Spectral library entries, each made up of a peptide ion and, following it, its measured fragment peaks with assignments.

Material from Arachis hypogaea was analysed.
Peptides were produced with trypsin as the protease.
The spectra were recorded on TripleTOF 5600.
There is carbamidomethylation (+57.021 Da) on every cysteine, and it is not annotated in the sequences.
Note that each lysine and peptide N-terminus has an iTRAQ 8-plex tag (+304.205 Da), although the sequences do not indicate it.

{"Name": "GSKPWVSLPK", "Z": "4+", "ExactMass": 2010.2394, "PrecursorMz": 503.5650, "mzs": [110.072,130.062,136.076,138.036,143.101,145.097,145.111,147.113,159.093,163.111,175.122,183.114,201.110,201.183,203.184,215.132,219.192,221.195,256.149,284.140,305.206,305.212,321.218,323.230,362.232,376.253,409.220,427.286,433.274,434.261,440.790,449.271,451.311,451.330,461.293,465.264,491.277,510.340,520.300,522.343,538.344,546.358,548.354,548.359,548.376,548.385,548.394,577.351,579.379,611.372,618.384,619.381,632.393,663.370,676.400,689.379,819.462,881.570,1028.567,1112.657,1136.693,1164.707,1332.791,1440.673], "intensities": [36,18,54,20,41,16,21,34,28,21,17,15,20,100,47,15,89,18,20,35,28,51,23,15,20,17,14,20,13,16,13,15,87,42,13,17,11,13,16,12,12,17,63,24,68,21,20,13,12,12,13,17,11,12,12,12,14,96,12,17,29,30,48,12], "annotation": ["","","","","","","","","Imm-W","","","","","","","","","","","","","whole tag","","","b1","","","","","","","b2","y1","","","","","","","","","","","","y2","","","","","","","","b6++","","","","","b3","","","","b5","b7-H2O",""]}
Conf.: 99%

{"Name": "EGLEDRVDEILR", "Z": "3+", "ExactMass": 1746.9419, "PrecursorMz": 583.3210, "mzs": [112.088,136.077,141.097,143.100,145.099,147.110,153.108,156.114,158.092,159.104,161.109,163.111,175.118,201.179,201.191,203.179,205.189,219.193,245.075,259.095,288.205,305.214,376.249,401.293,418.291,434.254,450.770,451.270,451.316,489.337,491.271,530.331,576.356,604.355,604.383,609.812,610.320,645.354,645.379,702.434,702.457,722.876,733.409,744.407,744.439,803.926,848.454,914.419,914.459,1015.554,1015.585,1165.696,1314.696,1347.682,1432.760,1443.738,1443.805,1460.739,1529.755,1573.816,1586.846,1599.855,1602.849,1748.960], "intensities": [3,7,3,5,3,4,3,3,6,4,3,6,27,11,3,3,3,6,3,4,5,5,7,6,4,16,7,10,4,3,14,14,3,7,3,6,9,8,6,8,3,4,5,3,8,3,3,5,4,13,3,3,10,11,3,11,3,6,4,3,3,4,11,100], "annotation": ["","","","","","","","","y1-NH3","","","","y1","","","","","","","","y2","whole tag","","y3","","b1","y7++","","","","b2","y4","a3","b3","","b8++","","y5","","","","","b4","","y6","","","","","y8","","","y11","b9","a10","b10-NH3","","b10","","b11","","","",""]}
Conf.: 99%

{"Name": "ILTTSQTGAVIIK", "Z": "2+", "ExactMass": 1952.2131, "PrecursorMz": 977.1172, "mzs": [141.102,143.096,143.108,145.103,147.109,177.116,201.183,203.185,208.145,219.194,221.192,223.205,255.086,304.237,305.214,326.128,418.296,418.323,439.214,451.320,508.347,531.363,531.380,564.384,564.402,564.417,570.253,614.433,632.429,677.467,677.497,706.441,720.401,720.428,733.466,733.492,776.571,820.478,839.398,859.456,904.620,948.591,968.501,1005.637,1005.690,1049.624,1054.603,1088.624,1133.735,1146.633,1177.671,1177.683,1220.791,1276.774,1277.755,1322.863,1389.880,1390.814,1422.854,1935.176,1935.269,1952.984,1953.050,1953.229], "intensities": [1,2,2,4,2,1,6,2,2,4,2,2,2,1,4,3,17,2,1,12,1,1,5,2,4,3,2,2,4,2,3,2,2,1,2,2,2,2,1,1,3,3,2,1,2,1,2,2,1,2,1,3,2,2,2,1,2,3,2,3,3,5,5,100], "annotation": ["","","","","","","","","","","","","","","whole tag","","b1","","","y1","","","b2","","y2","","","","b3","","y3","","","","b4","","","","","","y6","","","","","b7","","b8-H2O","y8","","b9","","","","","","","","y11","","","","","precursor"]}
Conf.: 99%